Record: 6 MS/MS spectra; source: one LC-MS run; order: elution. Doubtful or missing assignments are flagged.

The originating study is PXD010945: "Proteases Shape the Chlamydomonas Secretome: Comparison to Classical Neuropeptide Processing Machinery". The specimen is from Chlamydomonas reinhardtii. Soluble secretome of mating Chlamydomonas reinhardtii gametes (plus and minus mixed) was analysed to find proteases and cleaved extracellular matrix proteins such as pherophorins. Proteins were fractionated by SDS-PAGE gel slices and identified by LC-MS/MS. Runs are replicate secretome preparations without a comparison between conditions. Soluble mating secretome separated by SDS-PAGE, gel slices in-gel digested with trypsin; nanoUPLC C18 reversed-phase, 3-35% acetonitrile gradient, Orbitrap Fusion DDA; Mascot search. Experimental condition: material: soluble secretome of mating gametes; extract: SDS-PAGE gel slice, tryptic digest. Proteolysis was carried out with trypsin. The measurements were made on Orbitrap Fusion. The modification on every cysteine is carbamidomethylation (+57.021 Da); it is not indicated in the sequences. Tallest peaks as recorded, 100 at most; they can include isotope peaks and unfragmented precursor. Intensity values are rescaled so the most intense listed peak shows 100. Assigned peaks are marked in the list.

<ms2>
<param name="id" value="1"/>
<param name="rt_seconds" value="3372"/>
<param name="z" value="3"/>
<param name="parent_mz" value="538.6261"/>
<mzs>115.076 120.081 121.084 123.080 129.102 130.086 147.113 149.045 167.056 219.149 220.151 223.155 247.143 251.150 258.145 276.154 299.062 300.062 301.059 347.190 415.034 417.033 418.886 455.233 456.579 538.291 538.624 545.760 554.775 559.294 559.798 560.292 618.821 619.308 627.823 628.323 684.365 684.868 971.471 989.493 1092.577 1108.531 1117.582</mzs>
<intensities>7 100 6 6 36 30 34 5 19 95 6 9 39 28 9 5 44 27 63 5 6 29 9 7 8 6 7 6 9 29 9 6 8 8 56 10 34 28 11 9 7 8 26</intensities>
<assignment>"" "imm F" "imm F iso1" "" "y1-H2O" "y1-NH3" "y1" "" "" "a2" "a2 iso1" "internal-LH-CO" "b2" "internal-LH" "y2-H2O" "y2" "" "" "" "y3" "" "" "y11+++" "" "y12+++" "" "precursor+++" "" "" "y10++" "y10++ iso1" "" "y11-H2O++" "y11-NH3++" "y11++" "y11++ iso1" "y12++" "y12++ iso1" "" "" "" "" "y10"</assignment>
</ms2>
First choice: FVLHSSRPLTEAEK - good
Modifications: none
Formula: C72H116N20O22
Mass error: -0.5 ppm
Explained intensity: 70%
Protein: phosphoribosylformylglycinamidine synthase (CHLRE_08g364800v5, A8J3Y6)
Location: 205-218
Neutral mass: 1612.856 Da
Residues the ladder does not order: F1-V2, S5-E11

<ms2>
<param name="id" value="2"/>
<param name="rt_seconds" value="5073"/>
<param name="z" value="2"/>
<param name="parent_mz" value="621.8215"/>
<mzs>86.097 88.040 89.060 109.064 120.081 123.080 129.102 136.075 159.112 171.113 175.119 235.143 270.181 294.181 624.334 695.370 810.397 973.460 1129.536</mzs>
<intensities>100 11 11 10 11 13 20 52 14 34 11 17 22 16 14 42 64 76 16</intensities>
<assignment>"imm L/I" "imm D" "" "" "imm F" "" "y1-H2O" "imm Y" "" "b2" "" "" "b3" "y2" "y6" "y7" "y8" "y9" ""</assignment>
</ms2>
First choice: LGVYDASSGVFK - firm
Modifications: none
Formula: C57H87N13O18
Mass error: -0.6 ppm
Explained intensity: 83%
Protein: Amine oxidase domain-containing protein (CHLRE_05g245150v5, A0A2K3DS80)
Location: 55-66
Neutral mass: 1241.628 Da
Residues the ladder does not order: L1-G2, S7-V10, F11-K12

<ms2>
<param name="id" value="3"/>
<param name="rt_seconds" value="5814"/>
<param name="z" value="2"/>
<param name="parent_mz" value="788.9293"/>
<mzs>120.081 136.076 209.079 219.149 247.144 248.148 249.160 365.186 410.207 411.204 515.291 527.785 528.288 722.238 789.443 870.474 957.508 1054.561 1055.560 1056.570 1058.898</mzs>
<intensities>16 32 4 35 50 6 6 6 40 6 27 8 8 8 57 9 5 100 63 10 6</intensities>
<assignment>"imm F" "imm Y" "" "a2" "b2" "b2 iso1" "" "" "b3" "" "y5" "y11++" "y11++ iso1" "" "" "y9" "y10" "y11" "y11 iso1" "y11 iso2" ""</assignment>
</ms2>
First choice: FVYLPSGQGLPVSGR - good
Modifications: none
Formula: C73H113N19O20
Mass error: +2.0 ppm
Explained intensity: 82%
Protein: Fibrocystin-L (CHLRE_07g340450v5, A0A2K3DKH4)
Location: 4042-4056
Neutral mass: 1575.844 Da
Residues the ladder does not order: F1-V2, G7-L10, P11-R15

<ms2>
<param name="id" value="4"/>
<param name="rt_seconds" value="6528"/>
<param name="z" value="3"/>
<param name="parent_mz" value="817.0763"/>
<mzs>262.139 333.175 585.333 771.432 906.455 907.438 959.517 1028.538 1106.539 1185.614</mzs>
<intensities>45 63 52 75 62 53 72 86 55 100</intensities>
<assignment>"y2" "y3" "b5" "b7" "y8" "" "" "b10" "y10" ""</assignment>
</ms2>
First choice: KQTNLSVAADVDTAEEM[+15.9949]LALADK - good
Modifications: oxidation on M17
Formula: C102H173N27O40S
Mass error: +0.7 ppm
Explained intensity: 66%
Protein: Uridine 5'-monophosphate synthase (CHLRE_01g048950v5, A0A2K3E7W9)
Location: 281-303
Neutral mass: 2448.207 Da
Residues the ladder does not order: K1-L5, S6-V7, A8-D10, V11-T13, A14-E15, E16-L20, D22-K23

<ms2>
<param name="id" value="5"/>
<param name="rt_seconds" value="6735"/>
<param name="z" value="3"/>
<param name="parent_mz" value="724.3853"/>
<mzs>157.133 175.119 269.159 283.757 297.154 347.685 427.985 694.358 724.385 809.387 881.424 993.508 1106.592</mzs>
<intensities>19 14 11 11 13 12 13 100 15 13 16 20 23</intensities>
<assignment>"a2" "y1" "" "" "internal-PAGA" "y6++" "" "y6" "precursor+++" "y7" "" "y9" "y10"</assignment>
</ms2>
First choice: ALPAGAGALEDVIAIDPHTPSR - tentative
Neutral mass: 2170.134 Da

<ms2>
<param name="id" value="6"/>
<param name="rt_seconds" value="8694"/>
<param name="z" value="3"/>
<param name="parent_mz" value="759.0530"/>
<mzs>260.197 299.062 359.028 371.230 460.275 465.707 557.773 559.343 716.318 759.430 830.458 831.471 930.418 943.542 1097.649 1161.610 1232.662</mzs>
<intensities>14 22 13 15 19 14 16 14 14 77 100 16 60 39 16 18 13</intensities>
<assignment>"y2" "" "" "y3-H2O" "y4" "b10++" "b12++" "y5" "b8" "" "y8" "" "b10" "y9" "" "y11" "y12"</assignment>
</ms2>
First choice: KEEGSGGAVDIAAM[+15.9949]LAAEVAELK - good
Modifications: oxidation on M14
Formula: C96H163N25O36S
Mass error: -1.8 ppm
Explained intensity: 70%
Protein: THUMP domain-containing protein (CHLRE_14g629550v5, A0A2K3CYK3)
Location: 153-175
Neutral mass: 2274.137 Da
Residues the ladder does not order: K1-A8, V9-D10, A13-M14, A16-E18, A20-E21, L22-K23